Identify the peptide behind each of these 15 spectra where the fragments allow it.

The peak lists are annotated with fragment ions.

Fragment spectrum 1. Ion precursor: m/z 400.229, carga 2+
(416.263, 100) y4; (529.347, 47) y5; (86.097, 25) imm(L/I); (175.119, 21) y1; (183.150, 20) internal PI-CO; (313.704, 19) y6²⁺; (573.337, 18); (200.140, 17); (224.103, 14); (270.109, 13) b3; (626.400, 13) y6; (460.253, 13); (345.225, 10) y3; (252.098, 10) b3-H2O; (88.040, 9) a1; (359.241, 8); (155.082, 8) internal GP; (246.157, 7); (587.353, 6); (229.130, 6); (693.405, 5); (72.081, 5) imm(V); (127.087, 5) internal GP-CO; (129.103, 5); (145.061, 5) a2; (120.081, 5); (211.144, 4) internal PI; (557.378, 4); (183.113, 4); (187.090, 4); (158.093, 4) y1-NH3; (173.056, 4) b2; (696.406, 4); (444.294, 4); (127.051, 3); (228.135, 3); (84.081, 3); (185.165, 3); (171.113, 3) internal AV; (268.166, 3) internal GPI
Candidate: N[Deamidated]GPIAAVR isolated at M+1 (confidence 98%)
Modified residues: deamidation on N1 | Share of listed intensity explained: 71%

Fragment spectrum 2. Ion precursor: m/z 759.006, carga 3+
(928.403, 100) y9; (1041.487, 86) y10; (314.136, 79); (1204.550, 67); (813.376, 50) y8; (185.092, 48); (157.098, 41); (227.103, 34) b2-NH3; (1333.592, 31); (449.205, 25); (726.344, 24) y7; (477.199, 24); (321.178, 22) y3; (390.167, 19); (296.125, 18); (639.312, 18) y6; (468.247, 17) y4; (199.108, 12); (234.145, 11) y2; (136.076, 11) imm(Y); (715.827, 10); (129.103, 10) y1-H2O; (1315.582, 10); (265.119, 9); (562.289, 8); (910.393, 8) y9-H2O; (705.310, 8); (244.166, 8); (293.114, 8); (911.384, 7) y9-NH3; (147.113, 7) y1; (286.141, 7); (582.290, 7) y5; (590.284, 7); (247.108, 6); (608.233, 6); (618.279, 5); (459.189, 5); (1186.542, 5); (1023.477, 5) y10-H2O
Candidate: KN[Deamidated]LLKS[Phospho]PEY[Phospho]LDSSGNFSSK (confidence 99%)
Modified residues: deamidation on N2, phosphorylation on S6 and phosphorylation on Y9 | Share of listed intensity explained: 47%

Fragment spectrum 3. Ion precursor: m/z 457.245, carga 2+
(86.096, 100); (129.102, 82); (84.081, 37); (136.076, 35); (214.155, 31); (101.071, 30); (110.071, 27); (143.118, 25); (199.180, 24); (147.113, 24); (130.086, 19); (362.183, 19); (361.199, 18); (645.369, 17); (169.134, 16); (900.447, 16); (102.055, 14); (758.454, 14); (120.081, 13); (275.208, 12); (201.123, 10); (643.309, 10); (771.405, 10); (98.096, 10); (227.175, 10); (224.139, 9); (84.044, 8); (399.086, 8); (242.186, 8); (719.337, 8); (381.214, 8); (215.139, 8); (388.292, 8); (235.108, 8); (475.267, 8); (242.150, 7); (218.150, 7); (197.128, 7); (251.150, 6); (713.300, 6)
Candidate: unidentified

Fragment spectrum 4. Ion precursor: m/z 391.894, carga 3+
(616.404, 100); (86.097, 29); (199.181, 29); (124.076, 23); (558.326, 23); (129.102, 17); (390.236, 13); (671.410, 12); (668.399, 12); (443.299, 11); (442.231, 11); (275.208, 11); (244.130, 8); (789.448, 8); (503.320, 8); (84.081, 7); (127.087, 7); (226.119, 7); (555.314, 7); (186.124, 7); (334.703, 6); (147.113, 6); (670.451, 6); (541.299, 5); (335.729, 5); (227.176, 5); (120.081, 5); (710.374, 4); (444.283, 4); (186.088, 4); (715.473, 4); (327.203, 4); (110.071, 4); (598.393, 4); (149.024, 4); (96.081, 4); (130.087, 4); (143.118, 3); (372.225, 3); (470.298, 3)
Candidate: not identified

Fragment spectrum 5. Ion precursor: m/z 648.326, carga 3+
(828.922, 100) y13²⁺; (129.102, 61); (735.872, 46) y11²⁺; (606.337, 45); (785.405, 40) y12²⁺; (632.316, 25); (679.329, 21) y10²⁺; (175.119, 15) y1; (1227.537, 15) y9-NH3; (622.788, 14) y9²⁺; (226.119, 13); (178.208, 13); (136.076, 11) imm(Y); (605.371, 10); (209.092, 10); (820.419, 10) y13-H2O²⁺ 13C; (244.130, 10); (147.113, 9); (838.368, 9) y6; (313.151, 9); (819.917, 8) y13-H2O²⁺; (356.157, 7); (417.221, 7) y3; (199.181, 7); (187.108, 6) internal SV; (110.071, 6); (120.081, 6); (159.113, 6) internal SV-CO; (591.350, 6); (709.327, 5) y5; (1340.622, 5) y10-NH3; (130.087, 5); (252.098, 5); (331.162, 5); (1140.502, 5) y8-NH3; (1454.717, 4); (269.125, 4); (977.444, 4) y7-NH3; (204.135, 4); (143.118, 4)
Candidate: [Acetyl]-DKSVLLSYREYENQR isolated at M+1 (confidence 99%)
Modified residues: acetylation on the N-terminus | Share of listed intensity explained: 55%

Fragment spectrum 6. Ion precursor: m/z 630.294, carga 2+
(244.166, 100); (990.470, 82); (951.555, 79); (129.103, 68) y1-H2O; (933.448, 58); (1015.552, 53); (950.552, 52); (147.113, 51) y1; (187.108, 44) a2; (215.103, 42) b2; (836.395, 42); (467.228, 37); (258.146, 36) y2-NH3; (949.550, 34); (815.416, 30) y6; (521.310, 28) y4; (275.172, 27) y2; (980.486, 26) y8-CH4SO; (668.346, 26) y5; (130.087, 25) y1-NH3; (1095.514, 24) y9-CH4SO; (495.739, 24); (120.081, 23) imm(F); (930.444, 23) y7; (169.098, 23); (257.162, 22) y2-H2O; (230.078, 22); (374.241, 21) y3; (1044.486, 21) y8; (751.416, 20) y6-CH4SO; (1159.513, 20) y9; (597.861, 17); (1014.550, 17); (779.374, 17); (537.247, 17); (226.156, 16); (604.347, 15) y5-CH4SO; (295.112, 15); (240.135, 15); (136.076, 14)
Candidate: VDNDFM[Oxidation]FVQK isolated at M+1 (confidence 99%)
Modified residues: oxidation on M6 | Share of listed intensity explained: 45%

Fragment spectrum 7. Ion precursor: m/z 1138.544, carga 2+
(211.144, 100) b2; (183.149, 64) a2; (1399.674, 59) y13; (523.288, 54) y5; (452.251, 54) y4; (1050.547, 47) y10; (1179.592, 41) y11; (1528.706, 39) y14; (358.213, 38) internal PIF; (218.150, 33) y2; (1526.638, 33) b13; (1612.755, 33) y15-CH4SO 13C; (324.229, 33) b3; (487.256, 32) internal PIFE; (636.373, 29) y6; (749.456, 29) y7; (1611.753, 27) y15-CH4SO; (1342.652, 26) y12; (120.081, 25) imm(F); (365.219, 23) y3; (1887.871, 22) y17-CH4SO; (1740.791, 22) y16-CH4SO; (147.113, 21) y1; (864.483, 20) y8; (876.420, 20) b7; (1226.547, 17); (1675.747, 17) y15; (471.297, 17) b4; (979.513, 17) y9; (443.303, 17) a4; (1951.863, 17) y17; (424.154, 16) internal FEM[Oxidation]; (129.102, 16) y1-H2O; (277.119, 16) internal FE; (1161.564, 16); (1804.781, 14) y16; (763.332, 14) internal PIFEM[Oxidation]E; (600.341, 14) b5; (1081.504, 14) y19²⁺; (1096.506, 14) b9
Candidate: IPIFEM[Oxidation]EGYEADDLLASFAK isolated at M+1 (confidence 99%)
Modified residues: oxidation on M6 | Share of listed intensity explained: 97%

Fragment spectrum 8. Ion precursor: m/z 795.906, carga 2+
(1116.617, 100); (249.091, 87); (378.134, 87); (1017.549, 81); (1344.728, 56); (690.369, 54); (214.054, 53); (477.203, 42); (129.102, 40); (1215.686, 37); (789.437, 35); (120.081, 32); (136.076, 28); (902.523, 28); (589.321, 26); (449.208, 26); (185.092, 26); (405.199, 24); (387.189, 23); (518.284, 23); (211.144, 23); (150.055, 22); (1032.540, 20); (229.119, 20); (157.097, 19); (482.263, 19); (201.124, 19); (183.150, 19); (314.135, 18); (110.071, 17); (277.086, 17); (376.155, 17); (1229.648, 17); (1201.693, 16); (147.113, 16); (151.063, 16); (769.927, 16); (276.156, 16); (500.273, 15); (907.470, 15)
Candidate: no peptide assigned

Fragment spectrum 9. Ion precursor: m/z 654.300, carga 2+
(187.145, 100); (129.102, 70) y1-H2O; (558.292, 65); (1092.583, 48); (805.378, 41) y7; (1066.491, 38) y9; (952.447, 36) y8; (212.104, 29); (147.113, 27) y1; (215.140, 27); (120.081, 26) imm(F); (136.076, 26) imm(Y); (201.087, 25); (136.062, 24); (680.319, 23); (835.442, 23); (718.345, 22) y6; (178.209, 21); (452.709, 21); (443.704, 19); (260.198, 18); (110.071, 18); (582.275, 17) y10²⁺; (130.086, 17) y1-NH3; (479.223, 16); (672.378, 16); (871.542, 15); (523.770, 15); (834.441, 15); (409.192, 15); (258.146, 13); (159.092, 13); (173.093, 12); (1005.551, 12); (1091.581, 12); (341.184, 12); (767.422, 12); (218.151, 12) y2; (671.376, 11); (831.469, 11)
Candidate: [Acetyl]-TPNFSSYSYAK isolated at M+1 (confidence 90%)
Modified residues: acetylation on the N-terminus | Share of listed intensity explained: 33%

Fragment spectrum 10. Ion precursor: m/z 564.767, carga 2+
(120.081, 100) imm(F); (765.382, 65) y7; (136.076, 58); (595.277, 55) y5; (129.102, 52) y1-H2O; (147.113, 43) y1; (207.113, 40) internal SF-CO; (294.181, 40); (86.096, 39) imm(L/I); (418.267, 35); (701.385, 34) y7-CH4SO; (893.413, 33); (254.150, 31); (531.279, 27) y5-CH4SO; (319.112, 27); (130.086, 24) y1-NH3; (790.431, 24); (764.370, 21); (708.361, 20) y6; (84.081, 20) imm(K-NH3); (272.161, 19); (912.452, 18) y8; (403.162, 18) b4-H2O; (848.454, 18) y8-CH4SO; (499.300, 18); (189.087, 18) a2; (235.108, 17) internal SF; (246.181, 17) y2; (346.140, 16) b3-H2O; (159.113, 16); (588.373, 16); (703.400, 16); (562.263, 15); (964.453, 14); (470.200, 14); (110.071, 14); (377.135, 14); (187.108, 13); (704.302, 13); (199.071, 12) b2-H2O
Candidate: ESFGLSM[Oxidation]DVK (confidence 99%)
Modified residues: oxidation on M7 | Share of listed intensity explained: 59%

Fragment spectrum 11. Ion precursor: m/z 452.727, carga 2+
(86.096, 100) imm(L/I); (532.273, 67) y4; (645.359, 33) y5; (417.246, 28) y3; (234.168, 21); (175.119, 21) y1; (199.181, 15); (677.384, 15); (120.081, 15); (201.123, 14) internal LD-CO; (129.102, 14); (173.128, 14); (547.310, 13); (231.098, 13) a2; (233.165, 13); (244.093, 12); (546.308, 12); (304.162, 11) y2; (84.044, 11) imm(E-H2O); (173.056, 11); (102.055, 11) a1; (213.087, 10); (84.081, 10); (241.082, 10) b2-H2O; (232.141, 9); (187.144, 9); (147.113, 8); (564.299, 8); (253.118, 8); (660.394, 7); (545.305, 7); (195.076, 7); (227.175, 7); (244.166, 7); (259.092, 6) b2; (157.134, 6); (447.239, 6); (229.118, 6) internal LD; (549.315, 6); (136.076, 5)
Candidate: [Acetyl]-SELDLER isolated at M+1 (confidence 99%)
Modified residues: acetylation on the N-terminus | Share of listed intensity explained: 54%

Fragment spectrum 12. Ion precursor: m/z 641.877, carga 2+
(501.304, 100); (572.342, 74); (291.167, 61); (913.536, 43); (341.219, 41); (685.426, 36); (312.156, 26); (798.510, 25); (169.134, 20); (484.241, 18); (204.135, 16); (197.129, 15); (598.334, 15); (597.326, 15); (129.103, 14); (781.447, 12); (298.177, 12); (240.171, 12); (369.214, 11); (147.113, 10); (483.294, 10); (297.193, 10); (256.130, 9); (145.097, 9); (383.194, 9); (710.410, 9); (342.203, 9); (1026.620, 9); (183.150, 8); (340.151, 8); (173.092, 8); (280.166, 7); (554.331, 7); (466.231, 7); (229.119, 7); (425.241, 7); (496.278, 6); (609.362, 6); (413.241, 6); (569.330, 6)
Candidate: no confident match

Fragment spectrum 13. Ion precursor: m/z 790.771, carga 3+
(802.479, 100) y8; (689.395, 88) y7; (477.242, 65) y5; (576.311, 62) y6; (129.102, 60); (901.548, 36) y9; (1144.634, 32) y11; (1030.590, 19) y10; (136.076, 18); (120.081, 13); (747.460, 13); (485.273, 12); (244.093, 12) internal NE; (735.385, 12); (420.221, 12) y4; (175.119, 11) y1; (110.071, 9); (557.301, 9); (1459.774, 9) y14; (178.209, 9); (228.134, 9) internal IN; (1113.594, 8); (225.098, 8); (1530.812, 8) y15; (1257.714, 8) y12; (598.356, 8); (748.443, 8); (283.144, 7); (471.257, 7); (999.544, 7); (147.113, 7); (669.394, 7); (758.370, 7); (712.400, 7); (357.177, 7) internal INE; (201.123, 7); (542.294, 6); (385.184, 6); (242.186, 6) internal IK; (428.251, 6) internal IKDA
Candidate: [Acetyl]-AIKDAGLKASDINEVILVGGSTR isolated at M+1 (confidence 98%)
Modified residues: acetylation on the N-terminus | Share of listed intensity explained: 66%

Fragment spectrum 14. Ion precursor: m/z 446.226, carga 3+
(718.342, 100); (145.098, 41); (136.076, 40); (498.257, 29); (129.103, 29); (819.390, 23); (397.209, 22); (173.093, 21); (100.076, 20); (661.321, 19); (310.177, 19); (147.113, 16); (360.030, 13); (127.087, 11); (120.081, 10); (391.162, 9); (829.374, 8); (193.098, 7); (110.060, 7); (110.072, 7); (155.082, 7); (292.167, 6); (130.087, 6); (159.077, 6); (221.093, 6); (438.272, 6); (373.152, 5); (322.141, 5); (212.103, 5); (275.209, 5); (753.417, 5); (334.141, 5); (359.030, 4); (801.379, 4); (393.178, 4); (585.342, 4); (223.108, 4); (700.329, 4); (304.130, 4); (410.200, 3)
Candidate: unidentified

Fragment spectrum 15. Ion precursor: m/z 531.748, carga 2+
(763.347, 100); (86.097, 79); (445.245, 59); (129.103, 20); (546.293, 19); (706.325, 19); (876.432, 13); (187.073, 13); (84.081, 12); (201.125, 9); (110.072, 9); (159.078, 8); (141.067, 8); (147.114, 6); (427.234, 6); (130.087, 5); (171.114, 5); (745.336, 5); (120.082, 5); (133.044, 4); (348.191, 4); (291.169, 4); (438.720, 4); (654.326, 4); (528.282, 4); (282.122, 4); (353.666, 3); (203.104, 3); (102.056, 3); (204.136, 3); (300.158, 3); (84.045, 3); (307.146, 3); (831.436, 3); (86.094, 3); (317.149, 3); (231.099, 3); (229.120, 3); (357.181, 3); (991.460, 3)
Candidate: unassigned

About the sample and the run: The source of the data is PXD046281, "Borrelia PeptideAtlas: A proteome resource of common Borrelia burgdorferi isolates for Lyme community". The sample was taken from Borreliella burgdorferi.